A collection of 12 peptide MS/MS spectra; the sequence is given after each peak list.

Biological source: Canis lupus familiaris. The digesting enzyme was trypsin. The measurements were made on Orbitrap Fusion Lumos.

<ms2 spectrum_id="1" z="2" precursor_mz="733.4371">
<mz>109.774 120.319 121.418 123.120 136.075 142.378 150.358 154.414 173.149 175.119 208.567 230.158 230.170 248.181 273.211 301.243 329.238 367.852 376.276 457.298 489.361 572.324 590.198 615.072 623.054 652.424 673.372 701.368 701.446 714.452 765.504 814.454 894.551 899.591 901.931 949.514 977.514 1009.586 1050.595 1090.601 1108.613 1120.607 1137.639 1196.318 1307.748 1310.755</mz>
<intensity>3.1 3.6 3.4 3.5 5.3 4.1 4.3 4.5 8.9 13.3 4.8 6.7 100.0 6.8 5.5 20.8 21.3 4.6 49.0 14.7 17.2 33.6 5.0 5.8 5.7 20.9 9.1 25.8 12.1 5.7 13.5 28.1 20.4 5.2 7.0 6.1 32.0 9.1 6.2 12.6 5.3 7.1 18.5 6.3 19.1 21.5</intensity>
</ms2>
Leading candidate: (tmt)-VQDELYLK(tmt) (very strong)
Molecular formula: C62[13C]8H114N12[15N]2O19
Mass error: +0.2 ppm
Backbone bonds with an ion: 7 of 7
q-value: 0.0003
Source protein: Dystonin (DST, A0A8I3NGF3)
Taxon: Canis lupus
Neutral mass: 1464.860 Da
Identified fragments: 136.075: imm(Y), 230.170: tag ion, 301.243: a1, 329.238: b1, 376.276: y1, 457.298: b2, 489.361: y2, 572.324: b3, 652.424: y3, 673.372: a4, 701.368: b4, 765.504: y4, 814.454: b5, 894.551: y5, 977.514: b6, 1009.586: y6, 1090.601: b7, 1120.607: y7-NH3, 1137.639: y7

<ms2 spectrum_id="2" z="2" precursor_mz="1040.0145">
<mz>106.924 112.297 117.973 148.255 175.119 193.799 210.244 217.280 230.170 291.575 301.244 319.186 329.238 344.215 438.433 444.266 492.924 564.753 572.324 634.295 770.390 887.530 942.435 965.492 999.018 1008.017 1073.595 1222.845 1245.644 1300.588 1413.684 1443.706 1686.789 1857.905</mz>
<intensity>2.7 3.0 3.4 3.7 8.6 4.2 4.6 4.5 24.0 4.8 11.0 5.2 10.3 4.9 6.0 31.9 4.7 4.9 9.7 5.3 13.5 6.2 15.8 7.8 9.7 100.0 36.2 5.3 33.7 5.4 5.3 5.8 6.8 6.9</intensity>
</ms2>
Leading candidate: (tmt)-VDQM(ox)DGDGEATLSLVQR (strong)
Molecular formula: C82[13C]4H144N23[15N]O33S
Mass error: -0.4 ppm
Backbone bonds with an ion: 7 of 16
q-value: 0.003
Source protein: Sad1 and UNC84 domain containing 1 (SUN1, A0A8C0QQ82)
Taxon: Canis lupus
Neutral mass: 2078.014 Da
Identified fragments: 175.119: y1, 230.170: tag ion, 301.244: a1, 329.238: b1, 444.266: b2, 572.324: b3, 770.390: b5-CH4SO, 887.530: y8, 942.435: b7-CH4SO, 1008.017: precursor-CH4SO 2+, 1073.595: y10, 1245.644: y12, 1300.588: b11-CH4SO, 1443.706: y14-CH4SO, 1686.789: y16-CH4SO

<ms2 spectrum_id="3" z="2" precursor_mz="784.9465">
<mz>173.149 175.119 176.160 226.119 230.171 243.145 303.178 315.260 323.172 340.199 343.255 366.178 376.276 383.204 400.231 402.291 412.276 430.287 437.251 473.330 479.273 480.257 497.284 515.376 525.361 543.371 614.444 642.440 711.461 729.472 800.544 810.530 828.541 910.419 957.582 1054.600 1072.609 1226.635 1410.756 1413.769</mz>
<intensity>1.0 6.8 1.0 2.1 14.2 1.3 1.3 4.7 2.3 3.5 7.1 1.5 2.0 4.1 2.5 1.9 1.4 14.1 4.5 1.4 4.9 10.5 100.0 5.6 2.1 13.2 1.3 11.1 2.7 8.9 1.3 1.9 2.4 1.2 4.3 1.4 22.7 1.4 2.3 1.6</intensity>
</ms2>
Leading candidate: (tmt)-LSIVSVEDPPQR (very strong)
Molecular formula: C66[13C]4H118N17[15N]O22
Mass error: +0.8 ppm
Backbone bonds with an ion: 11 of 11
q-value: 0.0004
Neutral mass: 1567.878 Da
Identified fragments: 175.119: y1, 226.119: int(PQ), 230.171: tag ion, 303.178: y2, 315.260: a1, 323.172: int(PPQ), 343.255: b1, 383.204: y3-NH3, 400.231: y3, 402.291: a2, 412.276: b2-H2O, 430.287: b2, 479.273: y4-H2O, 480.257: y4-NH3, 497.284: y4, 515.376: a3, 525.361: b3-H2O, 543.371: b3, 614.444: a4, 642.440: b4, 711.461: b5-H2O, 729.472: b5, 800.544: a6, 810.530: b6-H2O, 828.541: b6, 910.419: y8-NH3, 957.582: b7, 1054.600: b8-H2O, 1072.609: b8, 1226.635: y11

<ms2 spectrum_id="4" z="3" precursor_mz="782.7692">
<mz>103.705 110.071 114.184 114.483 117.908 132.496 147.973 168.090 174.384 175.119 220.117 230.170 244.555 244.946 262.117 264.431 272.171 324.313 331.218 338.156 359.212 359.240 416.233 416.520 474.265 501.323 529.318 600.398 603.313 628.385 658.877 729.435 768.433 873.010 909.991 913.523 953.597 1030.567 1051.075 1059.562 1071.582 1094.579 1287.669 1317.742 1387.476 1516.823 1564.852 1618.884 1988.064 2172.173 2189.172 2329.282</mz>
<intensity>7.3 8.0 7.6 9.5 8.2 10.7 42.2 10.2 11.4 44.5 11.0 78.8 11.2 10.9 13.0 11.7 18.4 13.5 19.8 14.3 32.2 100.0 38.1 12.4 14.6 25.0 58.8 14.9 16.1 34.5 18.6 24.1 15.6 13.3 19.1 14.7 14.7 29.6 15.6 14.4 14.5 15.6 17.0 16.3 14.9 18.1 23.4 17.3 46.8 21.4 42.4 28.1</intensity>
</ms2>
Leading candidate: (tmt)-EGIVTTAEQEVK(tmt)EDIAR (very strong)
Molecular formula: C95[13C]8H174N24[15N]2O35
Mass error: +0.6 ppm
Backbone bonds with an ion: 13 of 16
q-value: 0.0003
Neutral mass: 2345.286 Da
Identified fragments: 175.119: y1, 230.170: tag ion, 331.218: a1, 359.212: b1, 359.240: y3, 416.233: b2, 474.265: y4, 501.323: a3, 529.318: b3, 603.313: y5, 628.385: b4, 658.877: y9 2+, 729.435: b5, 1030.567: b8, 1051.075: b15 2+, 1287.669: b10, 1516.823: y11, 1988.064: b14, 2172.173: b16

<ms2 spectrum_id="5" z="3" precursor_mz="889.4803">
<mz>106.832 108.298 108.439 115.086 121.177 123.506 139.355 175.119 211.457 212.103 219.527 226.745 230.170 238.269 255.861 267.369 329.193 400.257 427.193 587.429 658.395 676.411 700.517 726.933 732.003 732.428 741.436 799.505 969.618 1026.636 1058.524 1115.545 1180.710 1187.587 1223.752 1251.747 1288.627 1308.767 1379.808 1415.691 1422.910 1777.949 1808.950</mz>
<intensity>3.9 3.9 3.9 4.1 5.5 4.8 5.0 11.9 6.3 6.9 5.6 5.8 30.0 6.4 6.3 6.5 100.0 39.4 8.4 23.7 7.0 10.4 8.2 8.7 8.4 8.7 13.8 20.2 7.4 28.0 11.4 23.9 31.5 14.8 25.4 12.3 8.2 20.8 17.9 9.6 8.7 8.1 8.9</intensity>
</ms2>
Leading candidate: (tmt)-K(tmt)PDLGGPGAGATAGGGGSSGVLDGPR (strong)
Molecular formula: C107[13C]8H190N32[15N]2O38
Mass error: +0.1 ppm
Backbone bonds with an ion: 12 of 25
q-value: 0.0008
Neutral mass: 2665.419 Da
Identified fragments: 175.119: y1, 212.103: int(GGP), 230.170: tag ion, 329.193: y3, 400.257: b3 2+, 427.193: y4-NH3, 587.429: b1, 799.505: b3, 969.618: b5, 1026.636: b6, 1058.524: y12, 1115.545: y13, 1180.710: b8, 1223.752: a9, 1251.747: b9, 1308.767: b10, 1379.808: b11, 1415.691: y17

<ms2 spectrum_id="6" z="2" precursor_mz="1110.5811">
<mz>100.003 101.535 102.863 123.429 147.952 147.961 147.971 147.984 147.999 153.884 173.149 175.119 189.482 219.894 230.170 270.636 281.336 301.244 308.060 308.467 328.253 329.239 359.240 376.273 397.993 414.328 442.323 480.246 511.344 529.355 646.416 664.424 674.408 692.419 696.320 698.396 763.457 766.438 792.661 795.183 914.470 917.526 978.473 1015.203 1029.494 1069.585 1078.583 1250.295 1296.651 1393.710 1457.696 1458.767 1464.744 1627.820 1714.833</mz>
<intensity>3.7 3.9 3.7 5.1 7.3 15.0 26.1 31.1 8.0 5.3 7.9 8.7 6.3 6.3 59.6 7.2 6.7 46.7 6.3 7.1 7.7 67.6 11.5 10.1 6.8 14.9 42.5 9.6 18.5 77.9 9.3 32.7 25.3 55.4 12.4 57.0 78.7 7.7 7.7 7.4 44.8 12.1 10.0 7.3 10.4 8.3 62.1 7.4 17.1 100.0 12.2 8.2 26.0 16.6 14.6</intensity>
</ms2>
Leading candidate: (tmt)-VLSYAPGPLDTDM(ox)QQLAR (very strong)
Molecular formula: C94[13C]4H159N24[15N]O31S
Mass error: +0.8 ppm
Backbone bonds with an ion: 10 of 17
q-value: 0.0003
Source protein: Sepiapterin reductase (SPR, A0A8C0SXV3)
Taxon: Canis lupus
Neutral mass: 2219.148 Da
Identified fragments: 175.119: y1, 230.170: tag ion, 301.244: a1, 329.239: b1, 359.240: y3, 414.328: a2, 442.323: b2, 480.246: int(PGPLD), 511.344: b3-H2O, 529.355: b3, 664.424: a4, 674.408: b4-H2O, 692.419: b4, 698.396: y6-CH4SO, 763.457: b5, 914.470: y8-CH4SO, 917.526: b7, 978.473: y8, 1029.494: y9-CH4SO, 1078.583: precursor-CH4SO 2+, 1296.651: y12-CH4SO, 1393.710: y13-CH4SO, 1457.696: y13, 1458.767: b12, 1464.744: y14-CH4SO, 1714.833: y16-CH4SO

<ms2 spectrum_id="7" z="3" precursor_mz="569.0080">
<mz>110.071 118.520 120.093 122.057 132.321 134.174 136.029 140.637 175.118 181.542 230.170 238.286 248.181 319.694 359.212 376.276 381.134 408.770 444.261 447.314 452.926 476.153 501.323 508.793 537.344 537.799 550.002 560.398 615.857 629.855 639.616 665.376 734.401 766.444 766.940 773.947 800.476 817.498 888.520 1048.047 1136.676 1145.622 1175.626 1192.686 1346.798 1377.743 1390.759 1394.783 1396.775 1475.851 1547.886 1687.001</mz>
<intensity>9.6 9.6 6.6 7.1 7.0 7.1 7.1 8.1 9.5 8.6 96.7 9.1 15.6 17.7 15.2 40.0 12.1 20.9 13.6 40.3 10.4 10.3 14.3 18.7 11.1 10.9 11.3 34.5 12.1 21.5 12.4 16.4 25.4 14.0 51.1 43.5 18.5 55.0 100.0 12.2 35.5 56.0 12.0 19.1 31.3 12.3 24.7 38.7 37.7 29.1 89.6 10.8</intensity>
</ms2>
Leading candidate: (tmt)-EGK(tmt)DQELAK(tmt) (very strong)
Molecular formula: C66[13C]12H132N15[15N]3O23
Mass error: -0.3 ppm
Backbone bonds with an ion: 6 of 8
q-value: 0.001
Source protein: Nuclear mitotic apparatus protein 1 (NUMA1, A0A8I3N6X9)
Taxon: Canis lupus
Neutral mass: 1704.002 Da
Identified fragments: 230.170: tag ion, 359.212: b1, 376.276: y1, 447.314: y2, 508.793: b5 2+, 560.398: y3, 629.855: b7 2+, 665.376: b8 2+, 800.476: y5-NH3, 817.498: y5, 888.520: b4, 1145.622: b6, 1346.798: y8

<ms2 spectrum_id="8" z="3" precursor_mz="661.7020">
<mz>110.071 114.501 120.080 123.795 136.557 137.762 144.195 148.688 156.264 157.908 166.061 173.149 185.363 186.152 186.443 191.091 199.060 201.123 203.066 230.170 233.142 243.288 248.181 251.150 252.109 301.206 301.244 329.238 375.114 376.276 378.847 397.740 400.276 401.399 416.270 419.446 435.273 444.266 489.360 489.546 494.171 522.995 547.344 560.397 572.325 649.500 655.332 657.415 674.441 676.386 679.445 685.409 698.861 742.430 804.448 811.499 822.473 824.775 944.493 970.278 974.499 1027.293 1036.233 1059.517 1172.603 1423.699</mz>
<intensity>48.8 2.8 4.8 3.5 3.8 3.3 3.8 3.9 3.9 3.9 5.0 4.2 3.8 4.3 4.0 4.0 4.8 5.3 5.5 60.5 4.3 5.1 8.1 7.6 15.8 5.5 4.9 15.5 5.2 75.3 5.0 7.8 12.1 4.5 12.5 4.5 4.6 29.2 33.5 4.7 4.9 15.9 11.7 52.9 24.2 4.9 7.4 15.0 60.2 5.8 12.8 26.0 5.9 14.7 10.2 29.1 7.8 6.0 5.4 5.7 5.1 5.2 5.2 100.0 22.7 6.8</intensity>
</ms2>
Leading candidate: (tmt)-VDQLGSDDIHNALK(tmt) (very strong)
Molecular formula: C80[13C]8H145N21[15N]2O28
Mass error: +0.2 ppm
Backbone bonds with an ion: 12 of 13
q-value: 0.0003
Neutral mass: 1982.084 Da
Identified fragments: 110.071: imm(H), 203.066: int(SD), 230.170: tag ion, 251.150: int(IH), 252.109: int(HN), 301.244: a1, 329.238: b1, 375.114: int(GSDD), 376.276: y1, 397.740: y5-NH3 2+, 416.270: a2, 444.266: b2, 489.360: y2, 560.397: y3, 572.325: b3, 655.332: b10 2+, 657.415: y4-NH3, 674.441: y4, 685.409: b4, 742.430: b5, 811.499: y5, 944.493: b7, 1059.517: b8, 1172.603: b9, 1423.699: b11

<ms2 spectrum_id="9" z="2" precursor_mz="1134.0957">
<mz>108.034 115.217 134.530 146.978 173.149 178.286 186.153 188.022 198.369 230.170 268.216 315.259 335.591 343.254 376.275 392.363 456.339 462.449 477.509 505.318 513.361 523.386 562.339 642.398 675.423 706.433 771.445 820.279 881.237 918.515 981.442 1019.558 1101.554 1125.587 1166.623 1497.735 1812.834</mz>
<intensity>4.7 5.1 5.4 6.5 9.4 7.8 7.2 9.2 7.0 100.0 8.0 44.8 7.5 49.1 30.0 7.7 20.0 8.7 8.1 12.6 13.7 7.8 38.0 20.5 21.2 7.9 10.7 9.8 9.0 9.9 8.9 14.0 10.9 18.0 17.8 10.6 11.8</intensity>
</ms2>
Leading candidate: (tmt)-ILGEESNEFTNELGEK(tmt) (very strong)
Molecular formula: C93[13C]8H161N21[15N]2O35
Mass error: +1.5 ppm
Backbone bonds with an ion: 12 of 15
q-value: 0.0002
Source protein: Inositol polyphosphate 1-phosphatase (INPP1, A0A8C0SLR9)
Taxon: Canis lupus
Neutral mass: 2266.177 Da
Identified fragments: 230.170: tag ion, 315.259: a1, 343.254: b1, 376.275: y1, 456.339: b2, 505.318: y2, 513.361: b3, 562.339: y3, 642.398: b4, 675.423: y4, 771.445: b5, 918.515: y6, 1019.558: y7, 1101.554: b8, 1125.587: precursor-NH3 2+, 1166.623: y8

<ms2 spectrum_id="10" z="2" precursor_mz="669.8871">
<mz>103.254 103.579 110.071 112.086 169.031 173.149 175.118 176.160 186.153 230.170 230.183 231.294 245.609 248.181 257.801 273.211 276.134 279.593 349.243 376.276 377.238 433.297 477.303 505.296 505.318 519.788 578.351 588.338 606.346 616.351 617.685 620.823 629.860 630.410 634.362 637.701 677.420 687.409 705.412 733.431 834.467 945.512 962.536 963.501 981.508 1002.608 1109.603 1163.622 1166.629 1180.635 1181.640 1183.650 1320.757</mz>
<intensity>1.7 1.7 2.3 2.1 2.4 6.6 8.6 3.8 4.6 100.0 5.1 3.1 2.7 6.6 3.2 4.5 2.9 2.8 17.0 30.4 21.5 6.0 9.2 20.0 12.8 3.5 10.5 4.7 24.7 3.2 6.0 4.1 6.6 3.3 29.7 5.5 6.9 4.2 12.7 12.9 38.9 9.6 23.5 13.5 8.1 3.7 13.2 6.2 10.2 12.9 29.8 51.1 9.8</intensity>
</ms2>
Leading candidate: (tmt)-FQTVEEK(tmt) (very strong)
Molecular formula: C55[13C]8H101N11[15N]2O18
Mass error: -0.0 ppm
Backbone bonds with an ion: 6 of 6
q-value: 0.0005
Neutral mass: 1337.760 Da
Identified fragments: 230.170: tag ion, 349.243: a1, 376.276: y1, 377.238: b1, 477.303: a2, 505.296: b2, 505.318: y2, 578.351: a3, 588.338: b3-H2O, 606.346: b3, 616.351: y3-H2O, 634.362: y3, 677.420: a4, 687.409: b4-H2O, 705.412: b4, 733.431: y4, 834.467: b5, 945.512: y6-NH3, 962.536: y6, 963.501: b6

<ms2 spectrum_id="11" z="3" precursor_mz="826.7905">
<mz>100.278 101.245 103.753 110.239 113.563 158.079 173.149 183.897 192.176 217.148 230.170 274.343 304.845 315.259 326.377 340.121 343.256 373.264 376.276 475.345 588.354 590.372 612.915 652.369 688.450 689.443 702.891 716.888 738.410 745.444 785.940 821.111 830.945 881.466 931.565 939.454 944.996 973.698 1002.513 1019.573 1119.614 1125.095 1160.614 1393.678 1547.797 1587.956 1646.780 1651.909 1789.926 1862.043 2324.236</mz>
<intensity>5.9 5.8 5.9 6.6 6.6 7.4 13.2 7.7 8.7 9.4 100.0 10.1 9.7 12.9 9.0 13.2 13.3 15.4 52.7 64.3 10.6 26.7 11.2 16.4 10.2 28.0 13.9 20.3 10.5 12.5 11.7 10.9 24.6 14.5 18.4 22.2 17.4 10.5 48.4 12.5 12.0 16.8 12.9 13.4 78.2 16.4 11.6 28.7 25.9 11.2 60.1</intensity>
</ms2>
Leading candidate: (tmt)-LNSSK(tmt)GEEEDLEVDVK(tmt) (very strong)
Molecular formula: C98[13C]12H183N22[15N]3O38
Mass error: +1.1 ppm
Backbone bonds with an ion: 9 of 15
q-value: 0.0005
Neutral mass: 2477.350 Da
Identified fragments: 230.170: tag ion, 315.259: a1, 343.256: b1, 376.276: y1, 475.345: y2, 590.372: y3, 652.369: b8 2+, 689.443: y4, 716.888: b9 2+, 821.111: precursor-NH3 3+, 830.945: b11 2+, 931.565: y6, 944.996: b13 2+, 1002.513: b14 2+, 1547.797: b10, 1789.926: b12

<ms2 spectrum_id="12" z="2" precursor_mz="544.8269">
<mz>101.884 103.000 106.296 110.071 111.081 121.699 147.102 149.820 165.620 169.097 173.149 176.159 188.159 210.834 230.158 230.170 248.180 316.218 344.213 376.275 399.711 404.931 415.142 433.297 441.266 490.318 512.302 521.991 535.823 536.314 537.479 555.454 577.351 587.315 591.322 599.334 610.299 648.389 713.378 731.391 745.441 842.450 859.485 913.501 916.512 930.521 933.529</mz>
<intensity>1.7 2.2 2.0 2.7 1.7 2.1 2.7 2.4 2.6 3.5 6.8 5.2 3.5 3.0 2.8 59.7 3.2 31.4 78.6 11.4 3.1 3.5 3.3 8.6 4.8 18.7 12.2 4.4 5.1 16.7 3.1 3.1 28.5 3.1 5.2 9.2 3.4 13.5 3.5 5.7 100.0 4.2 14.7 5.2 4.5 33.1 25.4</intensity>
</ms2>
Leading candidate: (tmt)-NPASGGK(tmt) (very strong)
Molecular formula: C41[13C]8H83N11[15N]2O14
Mass error: +0.1 ppm
Backbone bonds with an ion: 6 of 6
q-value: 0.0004
Neutral mass: 1087.639 Da
Identified fragments: 169.097: int(PA), 230.170: tag ion, 316.218: a1, 344.213: b1, 376.275: y1, 433.297: y2, 441.266: b2, 490.318: y3, 512.302: b3, 535.823: precursor-H2O 2+, 536.314: precursor-NH3 2+, 577.351: y4, 599.334: b4, 648.389: y5, 713.378: b6, 745.441: y6